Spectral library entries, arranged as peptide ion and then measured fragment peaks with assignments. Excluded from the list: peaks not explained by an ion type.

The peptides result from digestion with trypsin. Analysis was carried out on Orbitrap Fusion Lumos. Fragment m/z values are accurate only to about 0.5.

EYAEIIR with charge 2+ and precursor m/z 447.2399
102.07 ... 7% "a1"
136.15 ... 48% "Y immonium"
175.12 ... 35% "y1"
265.18 ... 32% "a2"
271.17 ... 17% "y2-NH3"
275.11 ... 10% "b2-H2O"
288.13 ... 27% "y2"
293.22 ... 7% "b2"
346.13 ... 9% "b3-H2O"
384.26 ... 6% "y3-NH3"
401.35 ... 51% "y3"
402.31 ... 5% "y3 iso1"
512.32 ... 16% "y4-H2O"
530.35 ... 53% "y4"
601.37 ... 100% "y5"
764.42 ... 5% "y6"
Est. probability: 0.99